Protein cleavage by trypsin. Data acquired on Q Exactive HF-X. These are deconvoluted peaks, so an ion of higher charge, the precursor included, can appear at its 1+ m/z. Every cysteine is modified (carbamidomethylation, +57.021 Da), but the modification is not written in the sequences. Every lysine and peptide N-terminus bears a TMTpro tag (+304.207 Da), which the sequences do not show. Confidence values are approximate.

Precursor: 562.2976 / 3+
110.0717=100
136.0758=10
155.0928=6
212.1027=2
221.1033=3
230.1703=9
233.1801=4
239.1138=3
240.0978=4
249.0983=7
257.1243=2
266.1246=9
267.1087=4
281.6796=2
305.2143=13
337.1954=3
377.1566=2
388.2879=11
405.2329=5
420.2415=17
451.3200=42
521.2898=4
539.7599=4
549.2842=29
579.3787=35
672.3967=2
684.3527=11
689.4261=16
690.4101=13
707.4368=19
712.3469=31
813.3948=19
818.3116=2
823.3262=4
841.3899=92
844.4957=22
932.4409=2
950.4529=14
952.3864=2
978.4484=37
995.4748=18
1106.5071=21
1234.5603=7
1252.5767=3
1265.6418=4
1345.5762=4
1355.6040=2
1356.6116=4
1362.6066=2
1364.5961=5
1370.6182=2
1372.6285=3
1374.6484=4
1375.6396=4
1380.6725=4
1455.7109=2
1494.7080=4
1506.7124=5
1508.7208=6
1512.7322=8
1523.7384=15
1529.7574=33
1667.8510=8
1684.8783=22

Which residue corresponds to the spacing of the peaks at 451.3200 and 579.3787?
Delta = 128.0587; match: glutamine (Q) (residue mass 128.0586).

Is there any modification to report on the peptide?
None to report.

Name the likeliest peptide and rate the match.
DEYEHQQK (secure)

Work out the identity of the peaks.
y1 451.3200
y2 579.3787
y3 707.4368
y4 844.4957
y7 1265.6418
b1 420.2415
b2 549.2842
b3 712.3469
b4 841.3899
b5 978.4484
b6 1106.5071
b7 1234.5603
y2-NH3(2+) 281.6796
y3-H2O 689.4261
y3-NH3 690.4101
a2 521.2898
a3 684.3527
a4 813.3948
a5 950.4529
parent 1684.8783
EH-CO internal 239.1138
EH-H2O internal 249.0983
QQ internal 257.1243
HQ internal 266.1246
EH internal 267.1087
H immonium 110.0717
Y immonium 136.0758
whole tag 305.2143